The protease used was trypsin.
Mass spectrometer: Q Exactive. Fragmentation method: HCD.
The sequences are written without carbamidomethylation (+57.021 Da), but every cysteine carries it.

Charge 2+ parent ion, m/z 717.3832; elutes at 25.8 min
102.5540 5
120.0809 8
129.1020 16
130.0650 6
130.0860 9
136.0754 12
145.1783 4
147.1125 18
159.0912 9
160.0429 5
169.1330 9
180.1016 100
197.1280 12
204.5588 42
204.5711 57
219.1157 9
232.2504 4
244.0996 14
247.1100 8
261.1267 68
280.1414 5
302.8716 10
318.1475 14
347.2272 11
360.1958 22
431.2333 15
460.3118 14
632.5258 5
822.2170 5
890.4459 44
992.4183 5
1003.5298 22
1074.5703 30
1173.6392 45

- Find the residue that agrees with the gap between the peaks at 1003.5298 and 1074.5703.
  With a residue mass of 71.0371, alanine (A) matches the gap of 71.0405.

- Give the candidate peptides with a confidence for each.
  IM(+15.99)VALGEEDLSIK
Conf.: 99%
Also possible: none

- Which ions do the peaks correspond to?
  129.10	y1-H2O
130.09	y1-NH3
147.11	y1
197.13	b2-CH4SO
219.12	internal-M(+15.99)V-CO
247.11	internal-M(+15.99)V
261.13	b2
318.15	internal-M(+15.99)VA
347.23	y3
360.20	b3
431.23	b4
460.31	y4
890.45	y8
1003.53	y9
1074.57	y10
1173.64	y11

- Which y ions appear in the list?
  y1, y3, y4, y8, y9, y10 and y11.

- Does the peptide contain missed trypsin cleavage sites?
  Zero.